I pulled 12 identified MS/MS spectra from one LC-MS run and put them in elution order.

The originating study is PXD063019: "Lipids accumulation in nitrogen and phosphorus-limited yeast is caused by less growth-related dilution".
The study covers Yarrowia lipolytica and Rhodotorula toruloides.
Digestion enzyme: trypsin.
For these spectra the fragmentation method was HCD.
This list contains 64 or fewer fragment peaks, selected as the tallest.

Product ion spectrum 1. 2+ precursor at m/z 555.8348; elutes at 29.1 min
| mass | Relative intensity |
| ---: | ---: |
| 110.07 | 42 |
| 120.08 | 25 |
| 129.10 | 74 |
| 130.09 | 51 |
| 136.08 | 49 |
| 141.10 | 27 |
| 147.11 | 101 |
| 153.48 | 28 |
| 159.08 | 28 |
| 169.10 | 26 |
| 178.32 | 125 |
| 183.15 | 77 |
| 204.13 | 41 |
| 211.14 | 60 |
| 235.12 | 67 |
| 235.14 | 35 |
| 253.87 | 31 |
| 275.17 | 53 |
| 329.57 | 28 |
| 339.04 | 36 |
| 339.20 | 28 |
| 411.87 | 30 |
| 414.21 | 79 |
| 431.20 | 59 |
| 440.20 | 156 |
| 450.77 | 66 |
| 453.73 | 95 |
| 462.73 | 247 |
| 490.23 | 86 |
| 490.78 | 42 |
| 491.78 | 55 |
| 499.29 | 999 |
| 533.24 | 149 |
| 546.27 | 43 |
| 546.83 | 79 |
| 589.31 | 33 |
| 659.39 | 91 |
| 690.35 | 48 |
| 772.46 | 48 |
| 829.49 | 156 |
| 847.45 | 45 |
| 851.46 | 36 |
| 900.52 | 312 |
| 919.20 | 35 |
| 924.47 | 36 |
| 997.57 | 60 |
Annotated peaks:
129.10	y1-H2O
130.09	y1-NH3
141.10	PA-CO internal
147.11	y1
169.10	PA internal
183.15	a2
211.14	b2
339.20	b4
450.77	y9 2+
490.78	y10-NH3 2+
499.29	y10 2+
546.83	parent-H2O 2+
659.39	y6
772.46	y7
829.49	y8
900.52	y9
997.57	y10
Call: LPAGLSRPTAK
Match confidence: almost certain
Calculated mass: 1109.6557 Da
Matched intensity: 56%
Residues whose order the peaks leave open: S6-A10

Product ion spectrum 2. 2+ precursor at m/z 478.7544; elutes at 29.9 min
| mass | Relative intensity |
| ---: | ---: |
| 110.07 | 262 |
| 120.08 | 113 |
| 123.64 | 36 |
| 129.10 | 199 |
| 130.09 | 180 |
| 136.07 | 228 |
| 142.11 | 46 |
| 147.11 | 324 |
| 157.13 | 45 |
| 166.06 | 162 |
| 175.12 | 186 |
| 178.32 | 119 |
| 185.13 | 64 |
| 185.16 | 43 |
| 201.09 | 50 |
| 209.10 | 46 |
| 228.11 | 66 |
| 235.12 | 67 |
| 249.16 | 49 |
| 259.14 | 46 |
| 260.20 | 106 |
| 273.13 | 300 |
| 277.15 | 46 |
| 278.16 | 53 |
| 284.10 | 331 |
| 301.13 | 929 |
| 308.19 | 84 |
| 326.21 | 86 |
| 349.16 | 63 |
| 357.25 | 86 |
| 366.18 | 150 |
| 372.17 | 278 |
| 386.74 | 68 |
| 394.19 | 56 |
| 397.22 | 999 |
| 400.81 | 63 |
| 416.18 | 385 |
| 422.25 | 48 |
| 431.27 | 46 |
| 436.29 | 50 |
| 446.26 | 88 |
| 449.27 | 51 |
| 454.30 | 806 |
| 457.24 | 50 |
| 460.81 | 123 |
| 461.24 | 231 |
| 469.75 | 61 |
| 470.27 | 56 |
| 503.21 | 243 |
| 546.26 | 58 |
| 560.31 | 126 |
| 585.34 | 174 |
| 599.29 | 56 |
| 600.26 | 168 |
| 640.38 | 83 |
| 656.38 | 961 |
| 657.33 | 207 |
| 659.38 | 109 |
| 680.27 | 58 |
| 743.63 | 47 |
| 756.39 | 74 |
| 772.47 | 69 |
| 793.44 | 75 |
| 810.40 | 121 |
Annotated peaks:
110.07	imm(H)
129.10	y1-H2O
130.09	y1-NH3
136.07	imm(Y)
147.11	y1
209.10	HA internal
260.20	y2
273.13	a2
301.13	b2
308.19	PPL internal
349.16	b6 2+
357.25	y3
372.17	b3
397.22	y7 2+
436.29	y4-H2O
454.30	y4
469.75	parent-H2O 2+
503.21	b4
585.34	y5
600.26	b5
656.38	y6
793.44	y7
810.40	b7
Call: YHAMPPLK
Match confidence: almost certain
Calculated mass: 955.4950 Da
Matched intensity: 63%
Residues whose order the peaks leave open: none
Likely also present: LALVEAGRK, charge 2, m/z 478.80; its peaks: b2 185.13, y4 431.27, y5 560.31, y6 659.38, y7 772.47

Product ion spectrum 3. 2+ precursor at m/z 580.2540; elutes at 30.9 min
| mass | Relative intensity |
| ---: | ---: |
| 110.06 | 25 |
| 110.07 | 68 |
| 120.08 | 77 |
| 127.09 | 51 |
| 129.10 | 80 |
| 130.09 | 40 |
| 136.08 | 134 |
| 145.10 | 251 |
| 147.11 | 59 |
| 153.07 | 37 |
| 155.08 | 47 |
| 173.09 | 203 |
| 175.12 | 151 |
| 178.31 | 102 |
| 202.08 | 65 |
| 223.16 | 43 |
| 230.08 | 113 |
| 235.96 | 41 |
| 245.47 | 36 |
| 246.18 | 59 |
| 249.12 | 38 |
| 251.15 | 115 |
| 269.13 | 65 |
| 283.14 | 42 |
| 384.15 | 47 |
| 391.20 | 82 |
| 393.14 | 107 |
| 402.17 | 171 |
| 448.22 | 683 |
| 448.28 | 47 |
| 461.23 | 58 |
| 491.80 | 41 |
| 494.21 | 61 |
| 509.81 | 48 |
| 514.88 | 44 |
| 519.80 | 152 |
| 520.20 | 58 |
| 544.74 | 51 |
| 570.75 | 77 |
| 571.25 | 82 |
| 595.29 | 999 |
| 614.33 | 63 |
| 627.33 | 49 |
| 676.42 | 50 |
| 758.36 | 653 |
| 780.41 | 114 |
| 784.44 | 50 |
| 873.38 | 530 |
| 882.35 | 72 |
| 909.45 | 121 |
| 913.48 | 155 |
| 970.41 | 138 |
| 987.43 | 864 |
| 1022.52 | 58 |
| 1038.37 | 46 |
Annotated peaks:
120.08	imm(F)
136.08	imm(Y)
145.10	a2
155.08	b2-H2O
173.09	b2
175.12	y1
202.08	ND-CO internal
230.08	ND internal
269.13	b3-H2O
384.15	b4-H2O
391.20	y3
393.14	NDY internal
402.17	b4
448.22	y4
494.21	y8 2+
544.74	y9 2+
571.25	parent-H2O 2+
595.29	y5
758.36	y6
873.38	y7
970.41	y8-NH3
987.43	y8
Call: ATNDYFGSER
Match confidence: almost certain
Calculated mass: 1158.4942 Da
Matched intensity: 72%
Residues whose order the peaks leave open: S8-E9

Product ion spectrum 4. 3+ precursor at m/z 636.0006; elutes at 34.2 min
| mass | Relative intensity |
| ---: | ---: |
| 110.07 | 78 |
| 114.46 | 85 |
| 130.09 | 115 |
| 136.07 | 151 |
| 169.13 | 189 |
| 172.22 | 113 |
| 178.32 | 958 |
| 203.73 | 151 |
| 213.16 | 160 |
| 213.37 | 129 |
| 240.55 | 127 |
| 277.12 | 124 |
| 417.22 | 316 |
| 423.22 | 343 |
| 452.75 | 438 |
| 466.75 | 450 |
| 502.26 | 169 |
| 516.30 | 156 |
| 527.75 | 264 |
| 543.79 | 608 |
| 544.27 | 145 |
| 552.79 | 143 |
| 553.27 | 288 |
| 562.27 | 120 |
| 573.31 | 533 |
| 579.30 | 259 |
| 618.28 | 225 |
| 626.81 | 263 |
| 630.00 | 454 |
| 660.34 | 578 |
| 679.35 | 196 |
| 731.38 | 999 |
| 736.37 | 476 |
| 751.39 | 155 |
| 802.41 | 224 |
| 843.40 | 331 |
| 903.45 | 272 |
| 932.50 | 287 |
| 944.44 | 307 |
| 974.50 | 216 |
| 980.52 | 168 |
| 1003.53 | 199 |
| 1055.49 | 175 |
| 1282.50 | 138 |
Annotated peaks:
110.07	imm(H)
417.22	b8 2+
466.75	b9 2+
502.26	b10 2+
516.30	y6
543.79	b11-H2O 2+
552.79	b11 2+
573.31	y7
579.30	b12-H2O 2+
630.00	parent-H2O 3+
660.34	y8
679.35	b6
731.38	y9
736.37	b7
802.41	y10
932.50	b9
974.50	y12
1003.53	b10
Call: HLQTQAGPVATAASGGVGARG
Match confidence: almost certain
Calculated mass: 1904.9817 Da
Matched intensity: 52%
Residues whose order the peaks leave open: H1-A6, G16-G21

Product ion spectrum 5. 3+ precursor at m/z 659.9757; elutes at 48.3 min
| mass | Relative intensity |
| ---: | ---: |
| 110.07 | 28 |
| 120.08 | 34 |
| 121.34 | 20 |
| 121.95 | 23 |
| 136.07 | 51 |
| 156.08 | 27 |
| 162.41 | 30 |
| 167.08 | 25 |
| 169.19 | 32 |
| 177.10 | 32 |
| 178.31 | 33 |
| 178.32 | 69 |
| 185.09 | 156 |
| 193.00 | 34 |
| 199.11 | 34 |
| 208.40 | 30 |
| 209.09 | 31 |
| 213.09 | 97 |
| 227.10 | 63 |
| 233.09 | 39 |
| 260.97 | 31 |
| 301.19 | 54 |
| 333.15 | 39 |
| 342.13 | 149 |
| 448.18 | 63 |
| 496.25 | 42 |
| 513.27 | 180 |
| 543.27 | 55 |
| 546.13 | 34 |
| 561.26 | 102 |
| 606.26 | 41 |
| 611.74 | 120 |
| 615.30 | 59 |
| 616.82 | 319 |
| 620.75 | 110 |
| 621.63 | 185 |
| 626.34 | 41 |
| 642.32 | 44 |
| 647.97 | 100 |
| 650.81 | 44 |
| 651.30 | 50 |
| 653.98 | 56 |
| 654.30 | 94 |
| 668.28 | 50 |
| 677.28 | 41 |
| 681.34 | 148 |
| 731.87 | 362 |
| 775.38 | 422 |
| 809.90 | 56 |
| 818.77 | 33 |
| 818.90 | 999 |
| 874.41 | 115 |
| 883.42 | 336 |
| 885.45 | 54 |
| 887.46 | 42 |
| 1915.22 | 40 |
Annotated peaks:
136.07	imm(Y)
185.09	a2
199.11	PE-CO internal
213.09	b2
227.10	PE internal
342.13	b3
616.82	y10 2+
621.63	y16 3+
653.98	parent-H2O 3+
654.30	parent-NH3 3+
681.34	y11 2+
731.87	y12 2+
775.38	y13 2+
809.90	y14-H2O 2+
818.90	y14 2+
874.41	y15-H2O 2+
883.42	y15 2+
Call: DPESSTEPEQIAEAYRR
Match confidence: highly likely
Calculated mass: 1976.9076 Da
Matched intensity: 65%
Residues whose order the peaks leave open: P8-R17

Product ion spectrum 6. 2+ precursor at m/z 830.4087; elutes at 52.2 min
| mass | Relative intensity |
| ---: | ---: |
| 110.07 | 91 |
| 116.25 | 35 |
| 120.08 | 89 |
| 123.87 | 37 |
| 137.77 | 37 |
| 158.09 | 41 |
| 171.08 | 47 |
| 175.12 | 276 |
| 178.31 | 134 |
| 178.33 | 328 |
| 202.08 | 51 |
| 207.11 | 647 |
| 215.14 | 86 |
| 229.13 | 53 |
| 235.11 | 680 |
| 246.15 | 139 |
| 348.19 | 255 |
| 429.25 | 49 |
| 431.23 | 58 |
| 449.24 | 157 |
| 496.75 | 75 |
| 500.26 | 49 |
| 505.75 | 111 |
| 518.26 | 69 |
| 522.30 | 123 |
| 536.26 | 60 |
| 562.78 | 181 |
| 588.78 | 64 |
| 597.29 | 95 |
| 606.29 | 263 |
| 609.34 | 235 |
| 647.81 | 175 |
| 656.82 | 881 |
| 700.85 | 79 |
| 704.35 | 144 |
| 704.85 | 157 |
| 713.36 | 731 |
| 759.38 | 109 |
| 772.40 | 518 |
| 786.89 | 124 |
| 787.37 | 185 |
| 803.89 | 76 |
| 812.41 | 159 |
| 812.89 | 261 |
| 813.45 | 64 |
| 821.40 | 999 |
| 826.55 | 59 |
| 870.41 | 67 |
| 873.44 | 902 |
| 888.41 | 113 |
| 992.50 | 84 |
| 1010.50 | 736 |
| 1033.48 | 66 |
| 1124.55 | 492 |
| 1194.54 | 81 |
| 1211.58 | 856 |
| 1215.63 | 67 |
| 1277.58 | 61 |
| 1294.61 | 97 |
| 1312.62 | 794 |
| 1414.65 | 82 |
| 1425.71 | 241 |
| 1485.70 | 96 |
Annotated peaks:
110.07	imm(H)
120.08	imm(F)
158.09	y1-NH3
175.12	y1
202.08	SN internal
207.11	a2
215.14	LT internal
235.11	b2
246.15	y2
348.19	b3
431.23	b4-H2O
449.24	b4
496.75	y8-H2O 2+
505.75	y8 2+
518.26	b5-H2O
522.30	y4
562.78	y9 2+
597.29	y10-H2O 2+
606.29	y10 2+
609.34	y5
647.81	y11-H2O 2+
656.82	y11 2+
704.35	y12-H2O 2+
704.85	y12-NH3 2+
713.36	y12 2+
759.38	a7
772.40	y6
786.89	y13 2+
787.37	b7
821.40	parent-H2O 2+
870.41	b8-H2O
873.44	y7
888.41	b8
992.50	y8-H2O
1010.50	y8
1033.48	b9-H2O
1124.55	y9
1194.54	y10-NH3
1211.58	y10
1294.61	y11-H2O
1312.62	y11
1414.65	b12
1425.71	y12
1485.70	b13
Call: SFLTSNHTYSYLAR
Match confidence: almost certain
Calculated mass: 1658.8053 Da
Matched intensity: 88%
Residues whose order the peaks leave open: Y11-L12

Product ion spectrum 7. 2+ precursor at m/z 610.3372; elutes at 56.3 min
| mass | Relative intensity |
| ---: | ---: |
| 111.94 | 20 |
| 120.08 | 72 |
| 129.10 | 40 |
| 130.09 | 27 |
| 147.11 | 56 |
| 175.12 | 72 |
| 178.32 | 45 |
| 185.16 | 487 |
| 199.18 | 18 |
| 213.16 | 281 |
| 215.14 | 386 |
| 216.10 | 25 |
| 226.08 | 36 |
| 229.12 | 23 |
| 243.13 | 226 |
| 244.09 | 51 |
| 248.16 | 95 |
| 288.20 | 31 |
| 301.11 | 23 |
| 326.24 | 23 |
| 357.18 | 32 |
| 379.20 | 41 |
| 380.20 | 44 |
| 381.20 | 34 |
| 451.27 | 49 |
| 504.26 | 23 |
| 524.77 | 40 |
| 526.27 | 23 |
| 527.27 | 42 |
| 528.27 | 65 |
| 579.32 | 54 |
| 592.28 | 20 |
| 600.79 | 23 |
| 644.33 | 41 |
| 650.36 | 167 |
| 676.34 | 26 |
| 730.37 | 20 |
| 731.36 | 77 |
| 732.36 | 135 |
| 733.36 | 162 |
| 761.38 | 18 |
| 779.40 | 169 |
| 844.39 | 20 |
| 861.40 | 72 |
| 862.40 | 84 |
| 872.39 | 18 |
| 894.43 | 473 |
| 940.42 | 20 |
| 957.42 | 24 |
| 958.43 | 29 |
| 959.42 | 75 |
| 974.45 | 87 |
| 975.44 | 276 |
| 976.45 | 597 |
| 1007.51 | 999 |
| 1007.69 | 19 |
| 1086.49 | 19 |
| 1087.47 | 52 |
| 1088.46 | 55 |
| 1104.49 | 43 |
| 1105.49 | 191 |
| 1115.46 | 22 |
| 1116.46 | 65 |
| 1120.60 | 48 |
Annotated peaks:
175.12	y1
185.16	a2
213.16	b2
229.12	LD internal
288.20	y2
326.24	b3
381.20	y6-H2O 2+
451.27	y3
504.26	y8 2+
579.32	y4
650.36	y5
779.40	y6
894.43	y7
1007.51	y8
1120.60	y9
Call: VILDEAQYIR
Match confidence: almost certain
Calculated mass: 1218.6608 Da
Matched intensity: 44%
Residues whose order the peaks leave open: none

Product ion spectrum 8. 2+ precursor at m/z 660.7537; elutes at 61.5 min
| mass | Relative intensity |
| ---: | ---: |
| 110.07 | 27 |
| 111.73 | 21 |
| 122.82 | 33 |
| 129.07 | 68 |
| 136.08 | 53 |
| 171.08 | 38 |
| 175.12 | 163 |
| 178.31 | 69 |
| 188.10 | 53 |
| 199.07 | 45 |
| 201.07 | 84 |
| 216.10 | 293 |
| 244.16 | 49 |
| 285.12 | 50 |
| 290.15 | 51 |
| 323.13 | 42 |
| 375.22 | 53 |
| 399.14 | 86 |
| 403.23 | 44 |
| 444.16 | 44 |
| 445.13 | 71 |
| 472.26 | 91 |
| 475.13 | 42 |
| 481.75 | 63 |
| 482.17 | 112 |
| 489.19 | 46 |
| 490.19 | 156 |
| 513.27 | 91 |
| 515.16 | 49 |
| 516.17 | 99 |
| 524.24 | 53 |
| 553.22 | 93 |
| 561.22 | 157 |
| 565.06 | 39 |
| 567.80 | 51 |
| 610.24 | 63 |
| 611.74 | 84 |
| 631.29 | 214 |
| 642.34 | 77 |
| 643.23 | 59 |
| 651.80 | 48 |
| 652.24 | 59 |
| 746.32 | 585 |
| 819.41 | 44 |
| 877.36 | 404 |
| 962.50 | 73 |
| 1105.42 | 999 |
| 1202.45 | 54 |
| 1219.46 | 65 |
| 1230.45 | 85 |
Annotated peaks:
175.12	y1
188.10	a2
199.07	b2-NH3
216.10	b2
290.15	y2
403.23	y3
444.16	b3
475.13	C[Nethylmaleimide]MD internal
553.22	y7 2+
610.24	y8 2+
631.29	y4
652.24	parent-NH3 2+
746.32	y5
877.36	y6
1105.42	y7
1202.45	y8-NH3
1219.46	y8
Call: TNC[Nethylmaleimide]MDC[Nethylmaleimide]LDR
Match confidence: almost certain
Calculated mass: 1319.4944 Da
Matched intensity: 60%
Residues whose order the peaks leave open: none

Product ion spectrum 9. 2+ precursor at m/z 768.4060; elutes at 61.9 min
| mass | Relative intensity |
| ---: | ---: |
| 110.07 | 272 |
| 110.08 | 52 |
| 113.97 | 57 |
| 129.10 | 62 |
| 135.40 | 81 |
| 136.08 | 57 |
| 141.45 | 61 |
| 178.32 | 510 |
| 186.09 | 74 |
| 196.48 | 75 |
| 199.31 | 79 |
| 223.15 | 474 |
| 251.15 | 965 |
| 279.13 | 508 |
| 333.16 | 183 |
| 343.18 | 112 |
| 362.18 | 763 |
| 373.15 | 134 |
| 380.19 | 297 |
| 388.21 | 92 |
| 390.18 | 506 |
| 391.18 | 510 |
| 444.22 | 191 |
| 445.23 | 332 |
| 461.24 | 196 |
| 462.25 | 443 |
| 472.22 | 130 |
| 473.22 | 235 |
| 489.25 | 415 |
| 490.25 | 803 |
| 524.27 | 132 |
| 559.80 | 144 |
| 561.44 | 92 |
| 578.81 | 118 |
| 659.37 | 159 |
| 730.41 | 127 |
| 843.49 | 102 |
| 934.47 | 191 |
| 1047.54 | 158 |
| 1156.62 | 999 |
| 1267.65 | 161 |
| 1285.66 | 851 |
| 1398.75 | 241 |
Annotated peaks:
110.07	imm(H)
129.10	y1-H2O
223.15	a2
251.15	b2
362.18	b3-H2O
380.19	b3
524.27	b10 2+
559.80	b11 2+
578.81	y12 2+
659.37	y7
730.41	y8
843.49	y9
934.47	b9
1047.54	b10
1156.62	y12
1267.65	y13-H2O
1285.66	y13
1398.75	y14
Call: HLEPTDLAGLAEAAK
Match confidence: almost certain
Calculated mass: 1534.7991 Da
Matched intensity: 51%
Residues whose order the peaks leave open: P4-D6, E12-K15

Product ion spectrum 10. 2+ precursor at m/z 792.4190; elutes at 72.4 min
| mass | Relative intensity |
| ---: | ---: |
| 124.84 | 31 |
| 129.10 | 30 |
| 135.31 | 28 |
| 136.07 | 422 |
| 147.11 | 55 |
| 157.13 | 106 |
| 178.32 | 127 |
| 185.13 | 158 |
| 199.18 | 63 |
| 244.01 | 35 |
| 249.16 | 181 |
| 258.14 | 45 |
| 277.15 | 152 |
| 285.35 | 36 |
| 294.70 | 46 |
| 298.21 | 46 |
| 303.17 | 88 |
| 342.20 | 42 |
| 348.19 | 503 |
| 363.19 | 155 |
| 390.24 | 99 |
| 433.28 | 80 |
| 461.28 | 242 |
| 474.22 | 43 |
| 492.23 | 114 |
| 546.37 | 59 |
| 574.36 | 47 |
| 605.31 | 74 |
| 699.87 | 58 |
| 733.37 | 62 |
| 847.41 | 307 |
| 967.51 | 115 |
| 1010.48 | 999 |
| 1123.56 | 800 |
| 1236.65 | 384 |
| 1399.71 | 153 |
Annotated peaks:
129.10	y1-H2O
136.07	imm(Y)
147.11	y1
157.13	a2
185.13	b2
249.16	LY-CO internal
277.15	LY internal
348.19	b3
363.19	y3
390.24	LYL internal
433.28	a4
461.28	b4
474.22	y4-H2O
492.23	y4
546.37	a5
574.36	b5
605.31	y5
733.37	y6
847.41	y7
1010.48	y8
1123.56	y9
1236.65	y10
1399.71	y11
Call: ALYLLYNQLESEK
Match confidence: almost certain
Calculated mass: 1582.8243 Da
Matched intensity: 87%
Residues whose order the peaks leave open: A1-L2, S11-E12

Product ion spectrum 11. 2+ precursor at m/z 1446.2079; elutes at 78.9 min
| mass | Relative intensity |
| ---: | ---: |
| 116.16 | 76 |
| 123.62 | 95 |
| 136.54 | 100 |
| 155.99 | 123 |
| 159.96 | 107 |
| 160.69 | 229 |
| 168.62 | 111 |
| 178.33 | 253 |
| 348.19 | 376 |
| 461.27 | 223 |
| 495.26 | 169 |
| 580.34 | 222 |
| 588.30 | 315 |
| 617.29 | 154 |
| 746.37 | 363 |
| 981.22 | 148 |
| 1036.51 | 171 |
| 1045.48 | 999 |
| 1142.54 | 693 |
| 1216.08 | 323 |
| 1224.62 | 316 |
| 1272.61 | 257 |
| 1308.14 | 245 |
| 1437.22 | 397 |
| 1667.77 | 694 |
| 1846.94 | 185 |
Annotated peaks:
348.19	b3
461.27	b4
588.30	y5
617.29	PDGTFV internal
746.37	y7
1036.51	y20 2+
1045.48	y10
1142.54	y22 2+
1216.08	y23 2+
1224.62	b11
1272.61	y24 2+
1308.14	y25 2+
1437.22	parent-H2O 2+
1667.77	y16
1846.94	b17
Call: YIALFPDGTFVPHTSSIPSDASPSEQK
Match confidence: highly likely
Calculated mass: 2890.4025 Da
Matched intensity: 78%
Residues whose order the peaks leave open: Y1-I2, P6-D7, G8-V11, P12-I17, P18-D20, A21-S22, P23-K27

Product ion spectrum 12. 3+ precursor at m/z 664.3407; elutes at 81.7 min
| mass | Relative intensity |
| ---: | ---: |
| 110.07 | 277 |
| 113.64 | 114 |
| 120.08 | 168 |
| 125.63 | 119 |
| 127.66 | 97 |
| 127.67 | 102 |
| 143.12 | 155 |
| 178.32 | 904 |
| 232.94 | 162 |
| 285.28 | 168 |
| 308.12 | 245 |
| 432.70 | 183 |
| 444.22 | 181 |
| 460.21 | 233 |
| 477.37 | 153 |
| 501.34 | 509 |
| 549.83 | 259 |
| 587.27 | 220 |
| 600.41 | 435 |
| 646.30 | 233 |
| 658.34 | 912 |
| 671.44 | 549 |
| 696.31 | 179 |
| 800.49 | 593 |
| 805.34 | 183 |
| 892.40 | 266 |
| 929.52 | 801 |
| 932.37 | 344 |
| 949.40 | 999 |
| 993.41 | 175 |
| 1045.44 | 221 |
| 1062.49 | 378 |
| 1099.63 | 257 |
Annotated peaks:
501.34	y5
587.27	b10-H2O 2+
600.41	y6
658.34	parent-H2O 3+
671.44	y7
696.31	b12 2+
800.49	y8
892.40	b7
929.52	y9
932.37	b8-NH3
949.40	b8
1045.44	b9-NH3
1062.49	b9
1099.63	y11
Call: QDYRDDVGIEEAVGLALK
Match confidence: highly likely
Calculated mass: 1990.0007 Da
Matched intensity: 62%
Residues whose order the peaks leave open: Q1-V7, G14-K18